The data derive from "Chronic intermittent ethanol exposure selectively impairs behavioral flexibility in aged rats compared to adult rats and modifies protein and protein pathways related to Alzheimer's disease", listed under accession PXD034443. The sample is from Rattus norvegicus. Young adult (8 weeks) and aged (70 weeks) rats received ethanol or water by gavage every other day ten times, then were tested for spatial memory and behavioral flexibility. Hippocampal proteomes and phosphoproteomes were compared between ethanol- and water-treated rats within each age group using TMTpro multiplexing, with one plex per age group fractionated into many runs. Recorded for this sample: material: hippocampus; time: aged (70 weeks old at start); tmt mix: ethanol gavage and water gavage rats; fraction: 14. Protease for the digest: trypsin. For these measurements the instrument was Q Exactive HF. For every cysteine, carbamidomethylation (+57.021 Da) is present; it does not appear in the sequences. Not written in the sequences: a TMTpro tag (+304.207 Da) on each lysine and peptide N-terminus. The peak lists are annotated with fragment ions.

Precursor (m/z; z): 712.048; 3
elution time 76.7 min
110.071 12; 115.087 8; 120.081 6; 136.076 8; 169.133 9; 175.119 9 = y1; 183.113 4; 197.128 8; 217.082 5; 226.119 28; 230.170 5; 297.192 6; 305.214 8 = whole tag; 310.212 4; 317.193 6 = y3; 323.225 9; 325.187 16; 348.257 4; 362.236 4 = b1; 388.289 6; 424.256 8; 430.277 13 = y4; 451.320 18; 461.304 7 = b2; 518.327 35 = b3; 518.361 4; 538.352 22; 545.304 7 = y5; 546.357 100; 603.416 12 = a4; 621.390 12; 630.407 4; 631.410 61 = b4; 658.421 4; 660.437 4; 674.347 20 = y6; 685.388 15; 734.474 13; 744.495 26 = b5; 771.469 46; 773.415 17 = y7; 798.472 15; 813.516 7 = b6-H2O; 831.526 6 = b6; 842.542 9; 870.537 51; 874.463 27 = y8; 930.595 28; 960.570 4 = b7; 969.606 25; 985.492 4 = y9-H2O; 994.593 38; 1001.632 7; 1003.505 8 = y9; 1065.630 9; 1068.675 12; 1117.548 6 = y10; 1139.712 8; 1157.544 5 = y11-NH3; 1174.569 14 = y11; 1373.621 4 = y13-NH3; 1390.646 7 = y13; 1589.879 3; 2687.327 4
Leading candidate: GVGIISEGNETVEDIAAR
P(correct): 0.99
Elemental formula: C84[13C]7H153N23[15N]2O33; Bonds covered: 16 of 17; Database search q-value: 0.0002; Observed mass: 2133.122 Da